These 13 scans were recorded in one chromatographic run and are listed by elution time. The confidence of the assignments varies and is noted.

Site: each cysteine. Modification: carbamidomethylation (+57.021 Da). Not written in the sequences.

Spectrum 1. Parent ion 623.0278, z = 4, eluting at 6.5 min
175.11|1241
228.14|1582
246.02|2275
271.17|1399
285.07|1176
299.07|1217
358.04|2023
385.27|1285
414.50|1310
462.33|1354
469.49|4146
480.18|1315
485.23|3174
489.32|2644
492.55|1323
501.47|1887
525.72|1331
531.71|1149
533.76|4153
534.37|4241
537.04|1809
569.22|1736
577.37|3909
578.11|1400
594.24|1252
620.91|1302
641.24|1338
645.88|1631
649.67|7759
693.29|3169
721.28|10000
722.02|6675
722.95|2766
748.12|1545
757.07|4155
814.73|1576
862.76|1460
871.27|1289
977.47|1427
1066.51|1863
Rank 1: SGTAN(+0.98)STGANDAGSGSSPGASGKGHEAR (70%); or SGTANSTGAN(+0.98)DAGSGSSPGASGKGHEAR (10%); or other (20%)
Too few site-determining ions to place the modification firmly.
Peaks accounted for (best match):
mz,ion
721.28,y16++
649.67,y14++
757.07,y17++
533.76,y11++
577.37,y12++
485.23,y10++
693.29,y15++
489.32,b11++
246.02,y2 or b3
358.04,y3-NH3
1066.51,y11
569.22,y5
228.14,y2-H2O or b3-H2O
814.73,y18++
462.33,y15+++
620.91,y13++
871.27,y19++
175.11,y1
299.07,b4-H2O
285.07,y5++

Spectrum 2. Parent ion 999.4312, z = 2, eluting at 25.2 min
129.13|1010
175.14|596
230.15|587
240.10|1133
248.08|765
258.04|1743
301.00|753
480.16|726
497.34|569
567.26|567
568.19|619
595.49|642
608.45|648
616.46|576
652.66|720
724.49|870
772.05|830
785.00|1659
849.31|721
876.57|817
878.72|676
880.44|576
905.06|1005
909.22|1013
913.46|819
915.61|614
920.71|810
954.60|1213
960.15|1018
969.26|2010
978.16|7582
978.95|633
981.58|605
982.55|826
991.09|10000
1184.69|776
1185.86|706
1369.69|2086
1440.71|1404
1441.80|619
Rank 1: no peptide assigned

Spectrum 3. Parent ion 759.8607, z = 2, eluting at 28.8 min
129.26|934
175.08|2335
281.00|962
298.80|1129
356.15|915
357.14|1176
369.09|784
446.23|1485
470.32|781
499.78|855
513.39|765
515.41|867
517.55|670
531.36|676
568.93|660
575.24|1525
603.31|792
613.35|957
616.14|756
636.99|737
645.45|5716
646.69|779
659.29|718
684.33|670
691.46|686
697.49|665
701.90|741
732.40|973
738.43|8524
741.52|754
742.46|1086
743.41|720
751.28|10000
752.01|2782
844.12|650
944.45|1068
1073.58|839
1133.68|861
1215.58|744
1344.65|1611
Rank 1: (+43.01)-ADRVQTTEEAAER (45%); or other (55%)
Peaks accounted for:
mz,ion
751.28,precursor-H2O++
645.45,y11++
175.08,y1
1344.65,b12
575.24,y5
446.23,y4
357.14,y3-H2O
944.45,b8
613.35,b5
1133.68,y10
1073.58,b9
369.09,b3-NH3
1215.58,b11
697.49,b6-NH3

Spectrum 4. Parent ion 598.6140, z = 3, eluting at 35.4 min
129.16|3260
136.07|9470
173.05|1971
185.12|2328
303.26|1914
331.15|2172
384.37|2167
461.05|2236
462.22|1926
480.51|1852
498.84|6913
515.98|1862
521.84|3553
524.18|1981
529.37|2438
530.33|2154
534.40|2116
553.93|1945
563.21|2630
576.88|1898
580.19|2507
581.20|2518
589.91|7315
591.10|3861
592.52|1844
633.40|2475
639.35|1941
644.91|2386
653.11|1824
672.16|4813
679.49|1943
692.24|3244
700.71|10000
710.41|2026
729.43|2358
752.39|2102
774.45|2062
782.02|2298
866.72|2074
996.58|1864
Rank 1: DDYGYNQAHAQGAAALK selected as M+1 (99%)
Share of listed intensity explained: 34%
Order not shown by the fragments: Y5-H9, A10-A14, A15-K17
Peaks accounted for:
mz,ion
700.71,y14++
136.07,imm(Y)
672.16,y13++
521.84,y15+++
129.16,y1-H2O
729.43,y8
782.02,y15++
331.15,y3
592.52,precursor-H2O+++

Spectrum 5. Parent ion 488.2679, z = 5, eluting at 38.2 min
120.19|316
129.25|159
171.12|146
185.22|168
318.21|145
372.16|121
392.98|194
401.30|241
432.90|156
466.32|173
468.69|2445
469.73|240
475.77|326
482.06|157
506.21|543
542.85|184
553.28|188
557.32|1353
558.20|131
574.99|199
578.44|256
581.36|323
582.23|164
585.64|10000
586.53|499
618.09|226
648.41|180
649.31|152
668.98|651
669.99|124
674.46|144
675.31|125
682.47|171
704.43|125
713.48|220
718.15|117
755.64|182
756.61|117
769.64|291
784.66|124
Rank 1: not identified

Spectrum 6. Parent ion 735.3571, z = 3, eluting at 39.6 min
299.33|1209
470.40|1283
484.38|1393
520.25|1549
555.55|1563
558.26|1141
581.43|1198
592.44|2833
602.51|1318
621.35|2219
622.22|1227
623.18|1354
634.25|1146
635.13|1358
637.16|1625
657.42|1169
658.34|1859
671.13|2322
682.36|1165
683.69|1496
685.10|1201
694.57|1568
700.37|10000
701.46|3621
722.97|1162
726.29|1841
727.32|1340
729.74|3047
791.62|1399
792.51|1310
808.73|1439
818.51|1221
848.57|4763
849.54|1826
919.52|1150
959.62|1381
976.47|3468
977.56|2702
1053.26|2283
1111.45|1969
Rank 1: (+43.01)-DRNEAAPSTGSVGAGGLTGSGATK (35%); or other (65%)
Peaks accounted for:
mz,ion
700.37,b6
848.57,y10
701.46,b6 isotope
976.47,y12
729.74,precursor-H2O+++
977.56,y12 isotope
621.35,y7
1111.45,b11-H2O
849.54,y10 isotope
520.25,y6
791.62,y9
682.36,b6-H2O
919.52,y11
558.26,b4

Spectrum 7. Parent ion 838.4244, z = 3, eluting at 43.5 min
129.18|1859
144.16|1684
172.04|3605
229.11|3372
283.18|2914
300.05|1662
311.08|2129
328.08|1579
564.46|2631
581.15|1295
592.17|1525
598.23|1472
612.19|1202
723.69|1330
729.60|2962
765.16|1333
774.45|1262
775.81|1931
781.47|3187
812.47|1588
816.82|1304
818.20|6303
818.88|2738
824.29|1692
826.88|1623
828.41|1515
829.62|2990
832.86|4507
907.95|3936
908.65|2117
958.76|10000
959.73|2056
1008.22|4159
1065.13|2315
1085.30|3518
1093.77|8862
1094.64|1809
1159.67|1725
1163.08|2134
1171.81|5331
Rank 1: (+43.01)-QGVGNVTGNDKLQAEGKAQELEGK (40%); or other (60%)
Peaks accounted for:
mz,ion
958.76,y18++
1093.77,y21++
1171.81,y23++
832.86,precursor-H2O+++
1008.22,y19++
907.95,y17++
172.04,b1
229.11,b2
781.47,y23+++
729.60,y21+++
1065.13,y20++
311.08,b3-NH3
129.18,y1-H2O
1159.67,y11
144.16,a1
328.08,b3
598.23,b6
765.16,y14++
774.45,y7

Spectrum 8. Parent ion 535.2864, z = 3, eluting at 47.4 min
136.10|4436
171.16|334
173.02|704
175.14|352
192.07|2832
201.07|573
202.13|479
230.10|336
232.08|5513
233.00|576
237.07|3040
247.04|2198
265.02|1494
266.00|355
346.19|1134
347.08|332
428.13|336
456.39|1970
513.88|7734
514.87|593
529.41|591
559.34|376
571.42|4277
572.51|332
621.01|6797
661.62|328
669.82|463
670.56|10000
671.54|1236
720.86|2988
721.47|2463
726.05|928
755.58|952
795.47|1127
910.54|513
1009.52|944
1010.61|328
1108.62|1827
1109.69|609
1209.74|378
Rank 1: YTVVN(+0.98)DRPVLVDGR (99%)
Share of listed intensity explained: 76%
Order not shown by the fragments: P8-V9, L10-D12
Peaks accounted for:
mz,ion
670.56,y12++
513.88,y9++
621.01,y11++
232.08,y2
136.10,imm(Y)
571.42,y10++
237.07,a2
720.86,y13++
247.04,b2-H2O
456.39,y8++
265.02,b2
346.19,b3-H2O
755.58,y7
1009.52,y9-NH3
529.41,precursor-H2O+++
559.34,y5
175.14,y1
428.13,y4-H2O
1010.61,y9-NH3 isotope

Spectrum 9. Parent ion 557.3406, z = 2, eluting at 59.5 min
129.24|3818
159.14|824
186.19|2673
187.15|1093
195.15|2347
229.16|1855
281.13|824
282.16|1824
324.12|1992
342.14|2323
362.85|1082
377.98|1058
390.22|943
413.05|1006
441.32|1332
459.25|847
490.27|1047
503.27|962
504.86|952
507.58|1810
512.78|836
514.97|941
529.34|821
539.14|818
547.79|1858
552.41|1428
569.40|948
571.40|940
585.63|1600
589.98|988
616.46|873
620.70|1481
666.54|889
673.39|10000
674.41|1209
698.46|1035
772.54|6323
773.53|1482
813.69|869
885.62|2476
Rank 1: (+43.01)-GKLVGILTNR (80%); or other (20%)
Peaks accounted for:
mz,ion
673.39,y6
772.54,y7
885.62,y8
342.14,b3
229.16,b2
507.58,y9++
773.53,y7 isotope
441.32,b4
674.41,y6 isotope
503.27,y4
390.22,y3
616.46,y5

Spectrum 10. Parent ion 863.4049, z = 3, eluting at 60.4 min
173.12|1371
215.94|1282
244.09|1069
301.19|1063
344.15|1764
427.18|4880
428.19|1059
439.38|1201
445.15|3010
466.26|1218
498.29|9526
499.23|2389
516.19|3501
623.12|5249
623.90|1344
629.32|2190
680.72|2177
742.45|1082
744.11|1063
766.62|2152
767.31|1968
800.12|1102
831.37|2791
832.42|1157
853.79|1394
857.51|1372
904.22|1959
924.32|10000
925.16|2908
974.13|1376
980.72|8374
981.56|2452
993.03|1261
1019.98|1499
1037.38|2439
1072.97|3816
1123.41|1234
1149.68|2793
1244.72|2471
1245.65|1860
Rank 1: (+43.01)-GDQTAIIWEGDDPNESKHITYR (85%); or other (15%)
Share of listed intensity explained: 69%
Order not shown by the fragments: G1-D2, G10-D11, P13-I19, T20-R22
Peaks accounted for:
mz,ion
924.32,y15++
498.29,b5-H2O
980.72,y16++
623.12,y10++
427.18,b4-H2O
1072.97,y18++
516.19,b5
445.15,b4
831.37,y14++
1244.72,y10 or y21++
1037.38,y17++
629.32,b6
680.72,y11++
766.62,y13++
344.15,b3
857.51,precursor-H2O+++
215.94,b2
1123.41,y19++
439.38,y3
742.45,b7

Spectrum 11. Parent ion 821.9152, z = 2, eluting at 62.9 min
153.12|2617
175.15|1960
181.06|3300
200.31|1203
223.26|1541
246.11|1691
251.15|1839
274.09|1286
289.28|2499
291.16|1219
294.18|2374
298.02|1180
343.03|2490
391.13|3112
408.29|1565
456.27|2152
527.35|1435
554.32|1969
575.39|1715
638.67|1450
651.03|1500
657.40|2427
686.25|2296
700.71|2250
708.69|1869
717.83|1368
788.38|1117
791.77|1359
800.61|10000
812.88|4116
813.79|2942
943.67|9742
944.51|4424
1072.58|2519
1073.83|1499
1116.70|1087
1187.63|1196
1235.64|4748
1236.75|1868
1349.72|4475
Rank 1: (+43.01)-HINYEPSTLAEGLR (40%); or other (60%)
Peaks accounted for:
mz,ion
943.67,y9
1235.64,y11
1349.72,y12
944.51,y9 isotope
812.88,precursor-H2O++
181.06,b1
391.13,b3-NH3
153.12,a1
1072.58,y10
294.18,b2
456.27,y4-H2O
554.32,b4-NH3
175.15,y1
1236.75,y11 isotope
408.29,b3
527.35,y5-H2O

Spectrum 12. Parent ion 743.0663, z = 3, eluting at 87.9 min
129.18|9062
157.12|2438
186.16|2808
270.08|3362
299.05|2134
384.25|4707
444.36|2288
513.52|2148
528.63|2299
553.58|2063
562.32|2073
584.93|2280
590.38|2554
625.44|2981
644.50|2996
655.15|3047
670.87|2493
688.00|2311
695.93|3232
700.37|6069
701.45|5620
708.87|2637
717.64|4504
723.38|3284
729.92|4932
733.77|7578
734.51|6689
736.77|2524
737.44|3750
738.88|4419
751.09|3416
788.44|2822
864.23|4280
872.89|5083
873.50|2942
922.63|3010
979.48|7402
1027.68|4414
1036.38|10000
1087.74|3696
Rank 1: (+43.01)-ILNVEDTPSKAEVSGAEALLK (85%); or other (15%)
Share of listed intensity explained: 46%
Order not shown by the fragments: E5-D6, P8-K10, A11-E12, S14-G15, A16-E17, A18-K21
Peaks accounted for:
mz,ion
1036.38,y20++
129.18,a1 or y1-H2O
979.48,y19++
700.37,y14++
872.89,y17++
384.25,b3
737.44,precursor-H2O+++
1087.74,y11
751.09,y15++
270.08,b2
922.63,y18++
644.50,y6
788.44,y8
670.87,b12++
157.12,b1
444.36,y4

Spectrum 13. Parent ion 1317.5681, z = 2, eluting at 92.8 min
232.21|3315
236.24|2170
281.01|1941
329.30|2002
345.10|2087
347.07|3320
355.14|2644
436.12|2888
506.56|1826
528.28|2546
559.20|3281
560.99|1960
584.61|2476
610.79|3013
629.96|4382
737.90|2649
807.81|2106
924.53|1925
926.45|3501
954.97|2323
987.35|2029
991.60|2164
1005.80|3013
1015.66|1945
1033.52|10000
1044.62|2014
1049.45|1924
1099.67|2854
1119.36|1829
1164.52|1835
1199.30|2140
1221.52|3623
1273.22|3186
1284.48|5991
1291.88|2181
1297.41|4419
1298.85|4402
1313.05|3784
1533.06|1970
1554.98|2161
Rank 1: ASFSALTTEN(+0.98)GWFGMPDNCTVDGR (80%); or other (20%)
Peaks accounted for:
mz,ion
1033.52,y9
1221.52,y11
347.07,y3
232.21,y2
1273.22,y23-H2O++
329.30,y3-H2O
1164.52,y10

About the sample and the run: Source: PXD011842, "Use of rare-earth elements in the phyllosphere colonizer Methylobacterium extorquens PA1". Sample: Methylorubrum extorquens PA1. Conditions of this sample: strain: PA1; material: bacterial cells; setting: in planta (Arabidopsis thaliana phyllosphere). Digestion: trypsin. MS/MS on Orbitrap Fusion, fragmentation by HCD. Expect fragment mass errors of up to 0.5 m/z.